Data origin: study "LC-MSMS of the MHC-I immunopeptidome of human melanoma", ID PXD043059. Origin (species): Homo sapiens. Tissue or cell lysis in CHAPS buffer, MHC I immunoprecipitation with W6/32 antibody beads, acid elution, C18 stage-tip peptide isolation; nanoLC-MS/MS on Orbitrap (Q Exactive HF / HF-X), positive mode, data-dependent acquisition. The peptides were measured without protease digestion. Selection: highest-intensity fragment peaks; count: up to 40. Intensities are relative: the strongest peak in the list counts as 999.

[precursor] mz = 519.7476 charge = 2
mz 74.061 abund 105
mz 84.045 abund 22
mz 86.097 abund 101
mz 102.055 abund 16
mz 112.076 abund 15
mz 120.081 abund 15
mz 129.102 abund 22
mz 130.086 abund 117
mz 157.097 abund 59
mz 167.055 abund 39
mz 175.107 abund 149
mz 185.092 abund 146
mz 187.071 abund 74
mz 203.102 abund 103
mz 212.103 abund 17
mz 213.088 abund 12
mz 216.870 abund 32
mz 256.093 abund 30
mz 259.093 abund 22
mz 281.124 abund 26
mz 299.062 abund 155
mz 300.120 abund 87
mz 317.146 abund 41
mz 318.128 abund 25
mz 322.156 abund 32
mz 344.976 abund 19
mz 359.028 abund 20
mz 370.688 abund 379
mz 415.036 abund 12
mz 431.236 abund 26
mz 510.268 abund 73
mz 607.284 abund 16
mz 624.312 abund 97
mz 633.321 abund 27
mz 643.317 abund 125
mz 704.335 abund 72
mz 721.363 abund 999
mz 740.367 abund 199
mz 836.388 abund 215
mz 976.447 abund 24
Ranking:
1. TTDPNSTFR (prob. 99%)
Modified residues: none; Elemental formula: C43H67N13O17; Calculated monoisotopic mass: 1037.4778 Da; Matched intensity: 57%; Cleavages seen: 4 of 8; Source protein: Dual specificity protein kinase CLK1 (CLK1, P49759); Location: 215-223; Species: Homo sapiens; Precursor neutral mass: 1037.481 Da; Order taken from the database: S6-R9
Peak identities: 74.06 [a1], 120.08 [imm. F], 175.11 [a2], 185.09 [b2-H2O], 203.10 [b2], 212.10 [PN internal], 213.09 [DP internal], 300.12 [b3-H2O], 318.13 [b3], 510.27 [y4], 607.28 [y5-NH3], 624.31 [y5], 704.34 [y6-NH3], 721.36 [y6], 836.39 [y7]